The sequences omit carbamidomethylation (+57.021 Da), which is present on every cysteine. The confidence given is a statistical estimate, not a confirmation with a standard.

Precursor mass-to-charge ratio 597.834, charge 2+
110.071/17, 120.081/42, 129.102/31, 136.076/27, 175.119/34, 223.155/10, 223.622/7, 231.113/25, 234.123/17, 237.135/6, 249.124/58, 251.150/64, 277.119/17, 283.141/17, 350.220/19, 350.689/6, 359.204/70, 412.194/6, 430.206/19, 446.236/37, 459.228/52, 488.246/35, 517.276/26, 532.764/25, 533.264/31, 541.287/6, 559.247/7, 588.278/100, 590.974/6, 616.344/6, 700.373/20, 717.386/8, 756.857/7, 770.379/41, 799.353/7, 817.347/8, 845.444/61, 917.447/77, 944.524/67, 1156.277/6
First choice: LHVGATVAPSSR (0.99)
PTMs: none
Calculated monoisotopic mass: 1193.6517 Da
Matched intensity: 40%
Bond coverage: 8 of 11
Protein's organism: Homo sapiens
Precursor neutral mass: 1193.653 Da
Ions assigned:
Imm-H 110.071
y1 175.119
a2 223.155
b2 251.150
b3 350.220
y7-17^2 350.689
y7^2 359.204
y4 446.236
y5 517.276
y11^2 541.287
y6 616.344
y7-17 700.373
y7 717.386
y9 845.444
y10 944.524

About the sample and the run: The sample comes from Homo sapiens. Fragmentation technique: HCD.